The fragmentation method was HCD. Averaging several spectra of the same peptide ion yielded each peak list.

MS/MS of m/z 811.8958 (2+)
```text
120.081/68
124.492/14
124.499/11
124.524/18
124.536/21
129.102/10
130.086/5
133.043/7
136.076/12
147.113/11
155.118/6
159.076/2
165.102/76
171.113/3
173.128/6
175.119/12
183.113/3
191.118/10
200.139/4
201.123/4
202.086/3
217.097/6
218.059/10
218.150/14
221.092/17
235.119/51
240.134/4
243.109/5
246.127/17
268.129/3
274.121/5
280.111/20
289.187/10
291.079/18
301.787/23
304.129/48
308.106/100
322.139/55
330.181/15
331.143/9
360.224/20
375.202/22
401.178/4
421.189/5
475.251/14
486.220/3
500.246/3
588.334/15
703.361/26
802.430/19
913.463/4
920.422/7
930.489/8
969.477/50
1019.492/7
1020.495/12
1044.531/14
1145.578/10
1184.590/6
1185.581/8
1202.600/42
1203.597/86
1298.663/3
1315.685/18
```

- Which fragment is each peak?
  147.11 y1+, 218.15 y2+, 289.19 y3+, 360.22 y4+, 475.25 y5+, 588.33 y6+, 703.36 y7+, 802.43 y8+, 930.49 y9+, 1044.53 y10+, 1145.58 y11+, 1202.60 y12+, 1315.69 y13+, 308.11 b2+, 421.19 b3+, 920.42 b8+, 129.10 y1-H2O+, 130.09 y1-NH3+, 200.14 y2-H2O+, 201.12 y2-NH3+, 913.46 y9-NH3+, 1184.59 y12-H2O+, 1185.58 y12-NH3+, 1298.66 y13-NH3+, 280.11 a2+, 331.14 int. C(cam)IG, 401.18 int. GTNQ, 120.08 immonium F, 133.04 immonium C(cam)

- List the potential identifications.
  FC(cam)IGTNQVDLDAAAK
How sure: high, 99%

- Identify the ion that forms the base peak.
  Assignment for m/z 308.106: b2+, i.e. the first 2 residues (FC), charge 1+.

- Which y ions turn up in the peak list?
  y1, y2, y3, y4, y5, y6, y7, y8, y9, y10, y11, y12 and y13.

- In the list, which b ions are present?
  b2, b3 and b8.